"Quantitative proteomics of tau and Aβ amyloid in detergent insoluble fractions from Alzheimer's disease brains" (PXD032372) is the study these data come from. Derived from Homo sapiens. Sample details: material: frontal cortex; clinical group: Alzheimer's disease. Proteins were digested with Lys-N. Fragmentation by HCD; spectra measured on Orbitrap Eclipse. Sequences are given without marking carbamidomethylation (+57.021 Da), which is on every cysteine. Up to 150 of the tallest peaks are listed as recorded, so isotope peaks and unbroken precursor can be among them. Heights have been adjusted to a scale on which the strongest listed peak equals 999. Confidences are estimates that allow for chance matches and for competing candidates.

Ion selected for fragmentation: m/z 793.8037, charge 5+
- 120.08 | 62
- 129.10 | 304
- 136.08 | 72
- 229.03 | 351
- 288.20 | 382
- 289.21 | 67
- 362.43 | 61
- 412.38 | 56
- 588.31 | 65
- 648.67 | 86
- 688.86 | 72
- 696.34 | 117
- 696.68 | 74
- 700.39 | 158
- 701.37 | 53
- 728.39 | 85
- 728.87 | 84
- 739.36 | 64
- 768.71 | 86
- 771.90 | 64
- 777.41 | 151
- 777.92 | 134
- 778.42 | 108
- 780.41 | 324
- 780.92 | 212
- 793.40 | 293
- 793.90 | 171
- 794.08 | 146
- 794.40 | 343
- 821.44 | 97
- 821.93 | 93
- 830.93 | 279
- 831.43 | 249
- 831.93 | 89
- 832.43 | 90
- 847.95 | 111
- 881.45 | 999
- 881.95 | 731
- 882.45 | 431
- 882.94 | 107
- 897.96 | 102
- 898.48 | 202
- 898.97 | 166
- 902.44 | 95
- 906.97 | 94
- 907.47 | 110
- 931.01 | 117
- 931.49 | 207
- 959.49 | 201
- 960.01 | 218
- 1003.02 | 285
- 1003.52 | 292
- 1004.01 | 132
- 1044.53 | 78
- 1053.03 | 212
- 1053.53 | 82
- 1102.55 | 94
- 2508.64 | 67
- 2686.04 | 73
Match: KLTTPTYGDLNHLVSATM(+15.99)SGVTTCLRFPGQLNADLR with an M+1 precursor - weak; else KLTTPTYGDLN(+0.98)HLVSATM(+15.99)SGVTTCLRFPGQLNADLR - very weak
A deamidated peptide is hard to tell from a heavier isotope of the unmodified one.
Fragment annotation (best match):
120.08,immonium F
136.08,immonium Y
288.20,y2
289.21,y2 isotope
588.31,y5
700.39,y12++
768.71,b22+++
771.90,y13-NH3++
777.41,b14++
777.92,b14++ isotope
778.42,b14++ 2nd isotope
780.41,y13++
821.93,y14-H2O++
830.93,y14++
831.43,y14++ isotope
831.93,y14++ 2nd isotope
832.43,y14++ 3rd isotope
847.95,b16-NH3++
881.45,y15++
881.95,y15++ isotope
882.45,y15++ 2nd isotope
882.94,y15++ 3rd isotope
897.96,b17-H2O++
898.48,b17-NH3++
898.97,b17-NH3++ isotope
906.97,b17++
907.47,b17++ isotope
959.49,y17++
1003.02,y18++
1003.52,y18++ isotope